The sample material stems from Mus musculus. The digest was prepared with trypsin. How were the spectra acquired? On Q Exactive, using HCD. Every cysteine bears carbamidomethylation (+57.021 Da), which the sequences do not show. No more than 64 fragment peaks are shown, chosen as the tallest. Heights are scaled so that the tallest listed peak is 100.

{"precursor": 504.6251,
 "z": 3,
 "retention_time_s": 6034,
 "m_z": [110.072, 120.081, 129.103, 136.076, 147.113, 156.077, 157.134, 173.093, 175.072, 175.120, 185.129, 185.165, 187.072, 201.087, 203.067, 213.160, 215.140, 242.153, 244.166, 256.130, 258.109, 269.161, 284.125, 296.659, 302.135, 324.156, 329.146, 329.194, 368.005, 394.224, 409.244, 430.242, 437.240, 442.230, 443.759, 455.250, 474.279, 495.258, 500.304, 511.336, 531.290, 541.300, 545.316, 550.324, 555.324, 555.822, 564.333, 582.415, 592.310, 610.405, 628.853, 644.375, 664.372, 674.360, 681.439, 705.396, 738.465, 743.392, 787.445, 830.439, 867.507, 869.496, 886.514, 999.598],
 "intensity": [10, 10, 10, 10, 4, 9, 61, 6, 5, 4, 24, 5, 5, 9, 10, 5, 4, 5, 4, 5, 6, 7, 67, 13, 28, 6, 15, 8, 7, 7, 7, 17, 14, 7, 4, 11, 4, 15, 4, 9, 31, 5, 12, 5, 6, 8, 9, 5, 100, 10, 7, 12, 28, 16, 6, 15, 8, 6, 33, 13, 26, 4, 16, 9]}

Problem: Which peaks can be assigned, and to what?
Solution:
ion	m/z
a2	157.13
y7	787.45
y12^2	664.37
b2	185.13
y6	674.36
y8	886.51
b5-H2O	495.26
internal AEQ	329.15
y5	545.32
y1-H2O	129.10
y10^2	564.33
y9	999.60
y10-NH3^2	555.82
internal LAEQ	442.23
y7^2	394.22
y11^2	628.85
y10-H2O^2	555.32
y4	474.28
y1	147.11
y9^2	500.30
y8^2	443.76

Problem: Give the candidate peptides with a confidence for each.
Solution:
  ALAEQLVLEANGRK [0.99]

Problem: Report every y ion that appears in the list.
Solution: y1, y4, y5, y6, y7, y8, y9, y10, y11 and y12.

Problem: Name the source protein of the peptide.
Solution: 3 beta-hydroxysteroid dehydrogenase type 7 (Hsd3b7, Q9EQC1), residues 164 to 177.

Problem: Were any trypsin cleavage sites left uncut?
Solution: 1 left uncut: after R13.

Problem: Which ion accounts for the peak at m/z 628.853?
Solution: Ion y11^2 is the peak at m/z 628.853: the last 11 residues (EQLVLEANGRK), charge 2+.